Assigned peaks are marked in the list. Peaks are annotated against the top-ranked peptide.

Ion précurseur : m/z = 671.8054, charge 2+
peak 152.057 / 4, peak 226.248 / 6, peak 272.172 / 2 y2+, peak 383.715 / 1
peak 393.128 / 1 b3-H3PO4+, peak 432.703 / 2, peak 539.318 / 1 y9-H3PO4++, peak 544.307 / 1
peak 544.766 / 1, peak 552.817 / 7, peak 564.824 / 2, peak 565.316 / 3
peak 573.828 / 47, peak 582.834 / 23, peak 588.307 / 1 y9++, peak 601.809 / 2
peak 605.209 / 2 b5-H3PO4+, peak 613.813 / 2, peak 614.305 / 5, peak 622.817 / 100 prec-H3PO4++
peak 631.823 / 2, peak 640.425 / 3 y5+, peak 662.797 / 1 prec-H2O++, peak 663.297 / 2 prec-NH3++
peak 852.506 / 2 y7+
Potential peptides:
1. S[Phospho]RS[Phospho]PDLVRPR, probability 90%
Mods: phosphorylation on S1 and phosphorylation on S3 | Chemical formula: C49H89N19O21P2 | Error: +0.5 ppm | Source protein: DEAD-box ATP-dependent RNA helicase 40 (RH40, Q9SQV1) | Species: Arabidopsis thaliana | Measured neutral mass: 1341.596 Da

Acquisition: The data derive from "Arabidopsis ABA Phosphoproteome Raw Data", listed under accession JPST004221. The biological material was derived from Arabidopsis thaliana. Experimental condition: strain: Col-0; genotype: wild type; material: shoot; treatment: abscisic acid (ABA); dose: 50 µM; time: 90 min; extract: phosphopeptide enrichment (HAMMOC). Protease used: trypsin. Mass spectrometer: Q Exactive. Fragmentation method: HCD.